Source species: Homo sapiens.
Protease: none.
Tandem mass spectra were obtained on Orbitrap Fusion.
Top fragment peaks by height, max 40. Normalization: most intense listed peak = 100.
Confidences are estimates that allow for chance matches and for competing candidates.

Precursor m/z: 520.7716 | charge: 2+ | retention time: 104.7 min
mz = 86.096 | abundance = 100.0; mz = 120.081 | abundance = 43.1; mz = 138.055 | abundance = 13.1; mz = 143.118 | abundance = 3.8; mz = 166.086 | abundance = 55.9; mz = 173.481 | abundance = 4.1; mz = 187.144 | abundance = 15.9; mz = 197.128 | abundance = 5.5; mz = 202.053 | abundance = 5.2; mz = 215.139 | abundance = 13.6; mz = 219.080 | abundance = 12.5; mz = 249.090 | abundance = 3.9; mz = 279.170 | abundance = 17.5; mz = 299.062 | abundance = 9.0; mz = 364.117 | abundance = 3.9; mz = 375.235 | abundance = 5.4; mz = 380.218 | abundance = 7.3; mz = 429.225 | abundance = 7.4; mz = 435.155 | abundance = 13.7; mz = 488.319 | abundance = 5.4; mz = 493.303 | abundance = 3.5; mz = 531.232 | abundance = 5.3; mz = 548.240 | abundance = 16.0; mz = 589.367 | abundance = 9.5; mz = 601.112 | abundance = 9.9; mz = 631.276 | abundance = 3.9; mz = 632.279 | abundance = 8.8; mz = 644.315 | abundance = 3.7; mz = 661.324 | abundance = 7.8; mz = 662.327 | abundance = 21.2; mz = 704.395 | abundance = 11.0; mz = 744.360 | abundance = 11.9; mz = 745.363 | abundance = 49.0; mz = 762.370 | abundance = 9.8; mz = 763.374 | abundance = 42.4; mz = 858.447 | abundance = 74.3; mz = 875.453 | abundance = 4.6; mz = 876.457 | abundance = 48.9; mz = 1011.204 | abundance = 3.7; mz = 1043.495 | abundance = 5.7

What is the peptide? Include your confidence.
AM[Oxidation]TDIITLF
Confidence in the match: 0.99

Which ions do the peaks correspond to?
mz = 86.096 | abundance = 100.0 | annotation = Imm-L/I; mz = 120.081 | abundance = 43.1 | annotation = Imm-F; mz = 138.055 | abundance = 13.1 | annotation = n/a; mz = 143.118 | abundance = 3.8 | annotation = n/a; mz = 166.086 | abundance = 55.9 | annotation = y1; mz = 173.481 | abundance = 4.1 | annotation = n/a; mz = 187.144 | abundance = 15.9 | annotation = int(IT-CO); mz = 197.128 | abundance = 5.5 | annotation = int(IT-H2O); mz = 202.053 | abundance = 5.2 | annotation = n/a; mz = 215.139 | abundance = 13.6 | annotation = int(IT); mz = 219.080 | abundance = 12.5 | annotation = b2; mz = 249.090 | abundance = 3.9 | annotation = int(M[Oxidation]T); mz = 279.170 | abundance = 17.5 | annotation = y2; mz = 299.062 | abundance = 9.0 | annotation = n/a; mz = 364.117 | abundance = 3.9 | annotation = int(M[Oxidation]TD); mz = 375.235 | abundance = 5.4 | annotation = n/a; mz = 380.218 | abundance = 7.3 | annotation = y3; mz = 429.225 | abundance = 7.4 | annotation = n/a; mz = 435.155 | abundance = 13.7 | annotation = b4; mz = 488.319 | abundance = 5.4 | annotation = n/a; mz = 493.303 | abundance = 3.5 | annotation = y4; mz = 531.232 | abundance = 5.3 | annotation = n/a; mz = 548.240 | abundance = 16.0 | annotation = b5; mz = 589.367 | abundance = 9.5 | annotation = n/a; mz = 601.112 | abundance = 9.9 | annotation = n/a; mz = 631.276 | abundance = 3.9 | annotation = n/a; mz = 632.279 | abundance = 8.8 | annotation = n/a; mz = 644.315 | abundance = 3.7 | annotation = n/a; mz = 661.324 | abundance = 7.8 | annotation = b6; mz = 662.327 | abundance = 21.2 | annotation = n/a; mz = 704.395 | abundance = 11.0 | annotation = n/a; mz = 744.360 | abundance = 11.9 | annotation = b7-H2O; mz = 745.363 | abundance = 49.0 | annotation = n/a; mz = 762.370 | abundance = 9.8 | annotation = b7; mz = 763.374 | abundance = 42.4 | annotation = n/a; mz = 858.447 | abundance = 74.3 | annotation = n/a; mz = 875.453 | abundance = 4.6 | annotation = b8; mz = 876.457 | abundance = 48.9 | annotation = n/a; mz = 1011.204 | abundance = 3.7 | annotation = n/a; mz = 1043.495 | abundance = 5.7 | annotation = n/a

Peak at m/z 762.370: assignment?
What appears at m/z 762.370 is b7, namely the first 7 residues (AMTDIIT), charge 1+.

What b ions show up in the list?
b2, b4, b5, b6, b7 and b8.

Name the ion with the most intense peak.
m/z: 86.096 | Ion: Imm-L/I | Description: the immonium ion of leucine or isoleucine

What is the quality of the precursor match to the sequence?
The theoretical value, m/z 520.7703, yields a relative error of +2.6 ppm.